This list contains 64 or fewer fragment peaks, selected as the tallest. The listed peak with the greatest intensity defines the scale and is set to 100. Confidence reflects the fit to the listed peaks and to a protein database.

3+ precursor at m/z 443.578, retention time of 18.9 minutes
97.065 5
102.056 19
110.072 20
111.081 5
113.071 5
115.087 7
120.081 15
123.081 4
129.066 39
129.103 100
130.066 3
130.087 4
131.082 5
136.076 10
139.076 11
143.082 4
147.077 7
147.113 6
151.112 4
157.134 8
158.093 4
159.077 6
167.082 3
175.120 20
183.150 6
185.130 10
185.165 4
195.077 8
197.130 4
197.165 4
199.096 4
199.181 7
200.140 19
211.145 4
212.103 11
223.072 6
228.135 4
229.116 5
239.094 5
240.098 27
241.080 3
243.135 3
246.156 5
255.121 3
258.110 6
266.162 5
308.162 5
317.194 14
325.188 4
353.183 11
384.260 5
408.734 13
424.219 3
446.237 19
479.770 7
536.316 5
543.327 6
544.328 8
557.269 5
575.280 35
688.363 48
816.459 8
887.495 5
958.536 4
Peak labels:
- 175.120: y1 +R
- 246.156: y2 +A
- 317.194: y3 +A
- 446.237: y4 +E
- 575.280: y5 +E
- 688.363: y6 +L
- 816.459: y7 +K
- 408.734: y7^2+
- 887.495: y8 +A
- 958.536: y9 +A
- 479.770: y9^2+
- 536.316: y10^2+ +L
- 258.110: b2 +EQ
- 158.093: y1-17
- 557.269: y5-18
- 240.098: b2-18
- 241.080: b2-17
- 353.183: b3-18
- 424.219: b4-18
- 102.056: a1
- 384.260: internal LAAK
Possible sequences: {"EQLAAKLEEAAR": "99%"}
Calculated monoisotopic mass: 1327.7096 Da
Matched intensity: 40%
Backbone bonds with an ion: 10 of 11
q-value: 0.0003
Observed mass: 1327.712 Da

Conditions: Sample organism: Nitrospira moscoviensis. Conditions of this sample: strain: M-1; genome: NZ_CP011801.1; material: cells; medium: NOB mineral salts medium with nitrite; setting: membrane bioreactor, steady state; extract: membrane protein fraction (DDM solubilised). Digest: trypsin. These spectra were measured on Q Exactive.